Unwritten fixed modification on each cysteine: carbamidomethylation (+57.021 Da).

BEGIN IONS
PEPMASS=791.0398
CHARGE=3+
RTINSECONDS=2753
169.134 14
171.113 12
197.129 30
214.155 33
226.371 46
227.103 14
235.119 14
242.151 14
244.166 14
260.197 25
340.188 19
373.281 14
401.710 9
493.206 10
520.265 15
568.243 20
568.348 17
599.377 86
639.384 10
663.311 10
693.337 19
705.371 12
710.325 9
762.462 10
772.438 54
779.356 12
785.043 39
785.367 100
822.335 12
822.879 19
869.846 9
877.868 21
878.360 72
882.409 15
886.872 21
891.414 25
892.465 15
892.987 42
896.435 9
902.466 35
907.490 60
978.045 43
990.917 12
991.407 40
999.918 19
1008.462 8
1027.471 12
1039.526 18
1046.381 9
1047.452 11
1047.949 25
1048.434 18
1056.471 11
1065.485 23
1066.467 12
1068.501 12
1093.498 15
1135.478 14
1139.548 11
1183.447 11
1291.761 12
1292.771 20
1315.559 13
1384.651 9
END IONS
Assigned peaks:
260.197: y2
373.281: y3
599.377: y5
902.466: y8
1039.526: y9
520.265: y9^2+
822.879: y14^2+
891.414: y15^2+
1008.462: y17^2+
1065.485: y18^2+
242.151: b2
886.872: b15^2+
999.918: b17^2+
882.409: y15-H2O^2+
710.325: b6-NH3
896.435: b8-NH3
1027.471: b9-NH3
1315.559: b11-NH3
877.868: b15-H2O^2+
878.360: b15-NH3^2+
990.917: b17-H2O^2+
991.407: b17-NH3^2+
1047.452: b18-H2O^2+
1047.949: b18-NH3^2+
214.155: a2
785.043: p-H2O^3+
785.367: p-NH3^3+
227.103: internal PE
340.188: internal PEL
Ranked matches:
1. QLNSFHSVMCQHGMDPELIK: 99%
Modifications: only the fixed ones | Calculated monoisotopic mass: 2370.0919 Da | Mass error: +2.4 ppm | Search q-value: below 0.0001 | Protein: Unconventional myosin-Va (MYO5A, Q9Y4I1) | Location: 1667-1686 | Precursor neutral mass: 2370.098 Da

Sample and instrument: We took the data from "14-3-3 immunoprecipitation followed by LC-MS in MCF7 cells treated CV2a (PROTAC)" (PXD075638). The sample analysed here came from Homo sapiens. Experimental condition: strain: MCF7; material: cells; extract: pan-14-3-3 immunoprecipitation. Digestion protease: trypsin. Recorded with HCD fragmentation (instrument: Orbitrap Exploris 480).